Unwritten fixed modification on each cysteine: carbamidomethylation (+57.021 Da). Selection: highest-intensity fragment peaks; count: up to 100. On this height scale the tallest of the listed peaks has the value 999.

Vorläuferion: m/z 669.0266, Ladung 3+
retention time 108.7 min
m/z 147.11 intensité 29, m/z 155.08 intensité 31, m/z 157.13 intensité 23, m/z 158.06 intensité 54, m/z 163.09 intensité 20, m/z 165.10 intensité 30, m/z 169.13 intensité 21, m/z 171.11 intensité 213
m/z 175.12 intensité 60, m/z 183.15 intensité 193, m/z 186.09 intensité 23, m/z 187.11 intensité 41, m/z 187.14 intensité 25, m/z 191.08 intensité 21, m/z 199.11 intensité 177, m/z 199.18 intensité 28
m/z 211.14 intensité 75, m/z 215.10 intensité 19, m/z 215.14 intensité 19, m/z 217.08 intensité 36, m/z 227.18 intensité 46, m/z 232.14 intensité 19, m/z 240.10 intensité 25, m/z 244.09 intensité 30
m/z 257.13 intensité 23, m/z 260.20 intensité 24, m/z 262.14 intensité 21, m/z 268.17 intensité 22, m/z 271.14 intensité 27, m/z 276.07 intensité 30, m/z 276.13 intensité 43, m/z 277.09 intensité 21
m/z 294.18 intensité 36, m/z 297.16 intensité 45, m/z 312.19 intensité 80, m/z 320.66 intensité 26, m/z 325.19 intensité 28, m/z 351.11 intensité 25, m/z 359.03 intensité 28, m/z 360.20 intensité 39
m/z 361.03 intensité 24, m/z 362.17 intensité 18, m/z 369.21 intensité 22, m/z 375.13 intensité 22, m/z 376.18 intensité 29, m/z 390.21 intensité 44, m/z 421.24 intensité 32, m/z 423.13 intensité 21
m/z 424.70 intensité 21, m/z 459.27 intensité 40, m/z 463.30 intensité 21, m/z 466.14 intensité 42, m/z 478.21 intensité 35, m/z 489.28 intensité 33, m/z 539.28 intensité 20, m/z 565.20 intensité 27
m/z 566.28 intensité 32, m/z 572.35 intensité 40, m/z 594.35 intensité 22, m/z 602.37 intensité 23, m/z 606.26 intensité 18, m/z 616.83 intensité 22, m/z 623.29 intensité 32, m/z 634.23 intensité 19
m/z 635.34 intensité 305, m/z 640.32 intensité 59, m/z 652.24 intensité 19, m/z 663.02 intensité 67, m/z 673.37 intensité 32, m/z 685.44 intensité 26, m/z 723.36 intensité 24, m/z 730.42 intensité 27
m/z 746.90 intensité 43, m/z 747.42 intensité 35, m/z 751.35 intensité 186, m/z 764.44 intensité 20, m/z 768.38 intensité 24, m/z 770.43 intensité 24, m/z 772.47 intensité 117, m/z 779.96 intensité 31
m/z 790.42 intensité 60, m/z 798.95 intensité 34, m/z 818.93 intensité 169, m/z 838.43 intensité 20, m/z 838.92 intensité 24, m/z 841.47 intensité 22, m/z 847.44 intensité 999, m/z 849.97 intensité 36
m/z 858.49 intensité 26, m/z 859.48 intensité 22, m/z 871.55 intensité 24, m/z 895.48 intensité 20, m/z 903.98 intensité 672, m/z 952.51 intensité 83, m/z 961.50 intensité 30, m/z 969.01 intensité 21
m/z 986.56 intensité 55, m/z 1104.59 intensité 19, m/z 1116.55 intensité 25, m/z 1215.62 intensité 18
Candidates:
- TPLGGSFLVYESFLYRR, confident, 99%
Modified residues: none
Molecular formula: C95H141N23O25
Precursor mass error: +5.5 ppm
From protein: FLYWCH-type zinc finger-containing protein 1 (FLYWCH1, Q4VC44)
Organism: Homo sapiens
Identified fragments: a2 171.11, y1 175.12, PL-CO internal 183.15, b2 199.11, PL internal 211.14, ES internal 217.08, PLG internal 268.17, b3-H2O 294.18, b3 312.19, PLGG internal 325.19, b4 369.21, y6^2 421.24, y9^2 616.83, y16^3 635.34, p-H2O^3 663.02, y10^2 673.37, y11^2 746.90, y12^2 790.42, y13^2 818.93, y14-H2O^2 838.43, y14-NH3^2 838.92, y6 841.47, y14^2 847.44, y15^2 903.98, y16^2 952.51, y8-NH3 1116.55, y9-NH3 1215.62

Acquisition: Source organism: Homo sapiens. The sample: strain: U2OS; treatment: untreated; time: 0 h; extract: His10-SUMO-2 conjugate purification (denaturing). The proteins had been digested by trypsin. Which fragmentation method? HCD.